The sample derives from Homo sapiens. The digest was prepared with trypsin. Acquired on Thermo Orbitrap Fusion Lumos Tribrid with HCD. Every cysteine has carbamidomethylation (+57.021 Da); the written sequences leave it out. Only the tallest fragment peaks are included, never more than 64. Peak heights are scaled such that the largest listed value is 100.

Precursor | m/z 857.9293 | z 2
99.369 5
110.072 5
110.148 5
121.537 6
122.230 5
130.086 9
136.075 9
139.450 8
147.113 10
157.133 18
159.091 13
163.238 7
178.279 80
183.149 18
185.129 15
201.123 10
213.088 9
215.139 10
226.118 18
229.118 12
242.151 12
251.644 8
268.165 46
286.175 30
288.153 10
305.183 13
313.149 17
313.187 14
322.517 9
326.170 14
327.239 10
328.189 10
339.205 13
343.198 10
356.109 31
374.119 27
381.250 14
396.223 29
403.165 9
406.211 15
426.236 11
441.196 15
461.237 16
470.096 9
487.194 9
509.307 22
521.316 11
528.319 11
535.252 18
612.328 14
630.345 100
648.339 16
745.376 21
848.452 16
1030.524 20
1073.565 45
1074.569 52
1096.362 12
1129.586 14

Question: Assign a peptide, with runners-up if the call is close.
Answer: EEDLVVWVDPLDGTK (high)

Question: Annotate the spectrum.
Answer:
- y1+, 147.113
- y3+, 305.183
- y6+, 630.345
- y7+, 745.376
- y9+, 1030.524
- y10+, 1129.586
- b3+, 374.119
- y1-NH3+, 130.086
- y3-NH3+, 288.153
- y6-H2O+, 612.328
- b3-H2O+, 356.109
- internal DPL, 326.170
- internal DLV, 328.189
- internal DPLD, 441.196
- immonium W, 159.091
Further peaks fit a co-eluting peptide: AITIAGIPQSIIECVK (2+, m/z 856.98): b2+ 185.129, b3+ 286.175, y3+ 406.211, y4+ 535.252, y5+ 648.339, y7+ 848.452, y9+ 1073.565